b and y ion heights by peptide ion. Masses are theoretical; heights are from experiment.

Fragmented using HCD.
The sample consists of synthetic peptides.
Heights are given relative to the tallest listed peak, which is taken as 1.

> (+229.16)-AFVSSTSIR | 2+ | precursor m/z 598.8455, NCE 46
175.119 = 1.00 y1, 288.203 = 0.08 y2,
301.207 = 0.56 b1, 375.235 = 0.05 y3,
448.276 = 0.47 b2, 476.283 = 0.03 y4,
547.344 = 0.31 b3, 563.315 = 0.05 y5,
634.376 = 0.21 b4, 721.408 = 0.11 b5,
749.415 = 0.14 y7, 822.456 = 0.07 b6,
896.484 = 0.05 y8, 909.488 = 0.04 b7,
1022.572 = 0.05 b8

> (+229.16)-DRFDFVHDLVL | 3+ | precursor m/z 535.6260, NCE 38
132.102 = 0.04 y1, 231.170 = 0.05 y2,
345.197 = 0.01 b1, 382.200 = 0.17 b4²⁺,
455.735 = 0.12 b5²⁺, 505.269 = 0.55 b6²⁺,
573.798 = 0.16 b7²⁺, 631.312 = 1.00 b8²⁺,
687.854 = 0.05 b9²⁺, 763.394 = 0.02 b4,
910.462 = 0.01 b5, 1009.530 = 0.04 b6

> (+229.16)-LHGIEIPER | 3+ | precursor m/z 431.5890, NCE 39
175.119 = 0.56 y1, 201.111 = 0.09 y3²⁺,
240.660 = 1.00 b2²⁺, 269.171 = 0.55 b3²⁺,
304.162 = 0.08 y2, 325.713 = 0.07 b4²⁺,
343.254 = 0.66 b1, 390.234 = 0.15 b5²⁺,
401.214 = 0.74 y3, 480.313 = 0.28 b2,
514.298 = 0.35 y4, 537.335 = 0.78 b3,
643.341 = 0.43 y5, 650.419 = 0.11 b4,
756.425 = 0.05 y6, 779.461 = 0.09 b5,
813.446 = 0.08 y7

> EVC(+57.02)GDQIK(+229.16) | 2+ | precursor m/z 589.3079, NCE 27
229.118 = 0.06 b2, 376.276 = 0.84 y1,
389.149 = 0.10 b3, 475.252 = 1.00 y6²⁺,
489.360 = 0.40 y2, 617.418 = 0.24 y3,
689.256 = 0.04 b6, 732.445 = 0.11 y4,
789.467 = 0.37 y5, 802.340 = 0.05 b7,
949.497 = 0.14 y6

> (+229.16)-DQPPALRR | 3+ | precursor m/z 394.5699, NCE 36
166.114 = 0.05 y2²⁺, 175.119 = 0.81 y1,
222.656 = 0.02 y3²⁺, 306.701 = 0.11 y5²⁺,
331.220 = 0.04 y2, 345.197 = 0.56 b1,
355.227 = 0.22 y6²⁺, 419.256 = 0.15 y7²⁺,
444.304 = 0.04 y3, 473.256 = 1.00 b2,
515.341 = 0.06 y4, 612.394 = 0.18 y5,
709.447 = 0.06 y6, 738.398 = 0.04 b5,
851.482 = 0.02 b6

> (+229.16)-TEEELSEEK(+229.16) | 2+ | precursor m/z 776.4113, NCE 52
331.218 = 0.70 b1, 376.276 = 0.34 y1,
460.260 = 1.00 b2, 505.318 = 0.14 y2,
589.303 = 0.81 b3, 718.346 = 0.59 b4,
721.393 = 0.06 y4, 831.430 = 0.09 b5,
834.477 = 0.04 y5

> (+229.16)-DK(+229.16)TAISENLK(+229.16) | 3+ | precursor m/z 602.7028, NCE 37
345.197 = 0.24 b1, 351.731 = 0.09 b2²⁺,
376.276 = 1.00 y1, 402.255 = 0.26 b3²⁺,
410.242 = 0.01 y5²⁺, 437.774 = 0.98 b4²⁺,
489.360 = 0.25 y2, 494.316 = 0.58 b5²⁺,
537.832 = 0.28 b6²⁺, 659.374 = 0.53 b8²⁺,
715.916 = 0.18 b9²⁺, 731.456 = 0.29 y9²⁺,
732.445 = 0.23 y4, 803.503 = 0.09 b3,
819.477 = 0.64 y5, 874.540 = 0.12 b4,
932.561 = 0.18 y6, 987.624 = 0.10 b5,
1003.599 = 0.10 y7, 1074.656 = 0.03 b6,
1104.646 = 0.07 y8, 1203.698 = 0.05 b7,
1317.741 = 0.06 b8, 1430.826 = 0.03 b9

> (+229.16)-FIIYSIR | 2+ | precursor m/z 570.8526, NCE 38
175.119 = 1.00 y1, 288.203 = 0.08 y2,
375.235 = 0.08 y3, 377.239 = 0.50 b1,
490.323 = 0.58 b2, 538.298 = 0.12 y4,
603.407 = 0.78 b3, 651.382 = 0.23 y5,
764.466 = 0.31 y6, 766.470 = 0.40 b4,
853.502 = 0.45 b5, 966.586 = 0.06 b6

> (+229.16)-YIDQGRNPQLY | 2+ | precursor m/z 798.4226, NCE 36
182.081 = 0.06 y1, 295.165 = 0.03 y2,
393.234 = 0.52 b1, 423.224 = 0.02 y3,
481.766 = 0.28 b6²⁺, 506.318 = 0.23 b2,
520.277 = 0.13 y4, 538.788 = 0.23 b7²⁺,
587.314 = 0.08 b8²⁺, 621.345 = 1.00 b3,
634.320 = 0.07 y5, 651.344 = 0.42 b9²⁺,
707.886 = 0.11 b10²⁺, 749.403 = 0.21 b4,
790.421 = 0.09 y6, 806.425 = 0.17 b5,
847.442 = 0.12 y7, 962.526 = 0.07 b6,
975.501 = 0.94 y8, 1076.569 = 0.03 b7,
1090.528 = 0.18 y9, 1173.621 = 0.02 b8,
1203.612 = 0.22 y10, 1301.680 = 0.02 b9

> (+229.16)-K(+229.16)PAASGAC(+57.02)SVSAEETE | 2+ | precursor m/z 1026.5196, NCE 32
148.060 = 0.09 y1, 249.108 = 0.21 y2,
378.151 = 0.04 y3, 507.193 = 0.02 y4,
578.230 = 0.01 y5, 587.428 = 0.74 b1,
601.342 = 0.40 b8²⁺, 644.858 = 0.92 b9²⁺,
665.262 = 0.04 y6, 684.481 = 0.01 b2,
694.392 = 0.74 b10²⁺, 737.908 = 1.00 b11²⁺,
755.518 = 0.08 b3, 773.427 = 0.32 b12²⁺,
826.555 = 0.13 b4, 837.948 = 0.96 b13²⁺,
902.469 = 0.64 b14²⁺, 913.587 = 0.08 b5,
952.993 = 0.18 b15²⁺, 970.609 = 0.07 b6,
1041.646 = 0.14 b7, 1201.676 = 0.10 b8,
1288.708 = 0.13 b9, 1387.777 = 0.15 b10,
1465.611 = 0.03 y15, 1474.809 = 0.07 b11,
1545.846 = 0.04 b12, 1674.889 = 0.02 b13

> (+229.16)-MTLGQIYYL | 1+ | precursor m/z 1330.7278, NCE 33
295.165 = 0.02 y2, 361.211 = 0.19 b1,
462.258 = 0.31 b2, 575.342 = 0.25 b3,
632.364 = 0.28 b4, 760.422 = 1.00 b5,
873.507 = 0.53 b6, 1036.570 = 0.32 b7,
1199.633 = 0.11 b8

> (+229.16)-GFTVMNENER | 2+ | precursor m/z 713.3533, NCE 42
175.119 = 1.00 y1, 287.192 = 0.38 b1,
304.162 = 0.12 y2, 418.204 = 0.33 y3,
434.260 = 0.41 b2, 535.308 = 0.83 b3,
547.247 = 0.10 y4, 634.376 = 0.81 b4,
661.290 = 0.08 y5, 765.417 = 0.34 b5,
792.331 = 0.13 y6, 879.460 = 0.22 b6,
891.399 = 0.15 y7, 992.447 = 0.10 y8,
1008.502 = 0.06 b7, 1251.588 = 0.05 b9